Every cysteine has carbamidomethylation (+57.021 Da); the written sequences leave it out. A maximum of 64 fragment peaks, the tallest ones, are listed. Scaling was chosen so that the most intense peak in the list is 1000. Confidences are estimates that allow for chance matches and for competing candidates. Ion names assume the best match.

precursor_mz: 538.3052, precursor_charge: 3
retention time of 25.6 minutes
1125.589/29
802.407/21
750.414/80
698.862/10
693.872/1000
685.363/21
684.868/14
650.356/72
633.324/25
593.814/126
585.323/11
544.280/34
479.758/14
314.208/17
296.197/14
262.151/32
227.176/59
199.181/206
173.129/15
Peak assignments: 262.151 -> y2 +SR, 802.407 -> y7, 479.758 -> y8++ +R, 544.280 -> y9++ +E, 593.814 -> y10++ +V, 650.356 -> y11++ +I, 693.872 -> y12++ +S, 750.414 -> y13++ +I, 227.176 -> b2 +LI, 314.208 -> b3 +S, 684.868 -> y12-H2O++, 685.363 -> y12-NH3++, 296.197 -> b3-H2O, 199.181 -> a2
First choice: LISIVERPVTNESR - 99%
Modifications: none; Precursor error: -0.4 ppm; Cleavages seen: 8 of 13; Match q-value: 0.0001; From protein: Putative GTPase (FEAC_06530, A0A0D8FX37); Species: Ferrimicrobium acidiphilum; Order not fixed by the main ion series: P8-E12, S13-R14

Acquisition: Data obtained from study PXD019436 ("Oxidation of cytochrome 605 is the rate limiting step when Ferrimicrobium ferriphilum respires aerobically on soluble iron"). The sample originates from Ferrimicrobium acidiphilum DSM 19497. Experimental condition: run type: fraction series; strain: DSM 19497; material: cells; fraction: basic reverse phase fraction 11. Digestion enzyme: trypsin. Spectra were recorded on Orbitrap Fusion using HCD fragmentation.